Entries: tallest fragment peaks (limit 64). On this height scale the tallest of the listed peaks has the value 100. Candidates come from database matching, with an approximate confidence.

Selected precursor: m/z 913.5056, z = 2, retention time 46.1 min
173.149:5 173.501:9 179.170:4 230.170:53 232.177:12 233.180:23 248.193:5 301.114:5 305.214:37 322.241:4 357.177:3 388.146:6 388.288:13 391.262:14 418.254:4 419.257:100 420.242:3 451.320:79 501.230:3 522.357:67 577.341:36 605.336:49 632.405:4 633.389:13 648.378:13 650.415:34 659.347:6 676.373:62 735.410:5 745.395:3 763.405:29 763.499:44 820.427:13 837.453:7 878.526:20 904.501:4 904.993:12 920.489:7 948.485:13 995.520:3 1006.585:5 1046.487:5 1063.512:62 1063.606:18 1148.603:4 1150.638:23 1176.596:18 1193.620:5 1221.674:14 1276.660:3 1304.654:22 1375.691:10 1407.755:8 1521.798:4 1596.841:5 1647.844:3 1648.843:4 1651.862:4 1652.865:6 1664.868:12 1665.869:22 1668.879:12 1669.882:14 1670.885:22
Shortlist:
1) [TMTpro]-NWASGQDLQAK[TMTpro] (prob. 0.99)
PTMs: a TMTpro tag on the N-terminus and a TMTpro tag on K11; Chemical formula: C68[13C]14H130N18[15N]4O24; Bonds covered: 10 of 10; Protein match: NADH dehydrogenase [ubiquinone] 1 alpha subcomplex subunit 7 (Ndufa7, F7FE81); Residues: 13-23; Species: Rattus norvegicus; Neutral mass: 1824.997 Da; Residues whose order the peaks leave open: none
Labelled peaks: internal GQD (301.114); cleaved tag (305.214); internal QDL (357.177); internal SGQD (388.146); a1+ (391.262); b1+ (419.257); y1+ (451.320); y2+ (522.357); a2+ (577.341); b2+ (605.336); y3-H2O+ (632.405); y3-NH3+ (633.389); a3+ (648.378); y3+ (650.415); b3-NH3+ (659.347); b3+ (676.373); a4+ (735.410); b4-H2O+ (745.395); b4+ (763.405); y4+ (763.499); b5+ (820.427); y5+ (878.526); p-H2O++ (904.501); p-NH3++ (904.993); a6+ (920.489); b6+ (948.485); y6+ (1006.585); b7-NH3+ (1046.487); b7+ (1063.512); y7+ (1063.606); a8+ (1148.603); y8+ (1150.638); b8+ (1176.596); y9+ (1221.674); a9+ (1276.660); b9+ (1304.654); b10+ (1375.691); y10+ (1407.755)

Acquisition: Taxonomy: Rattus norvegicus. Sample conditions: material: whole brain. Proteolytic enzyme: trypsin. Peptides were fragmented with HCD and the spectra were recorded on Orbitrap Fusion.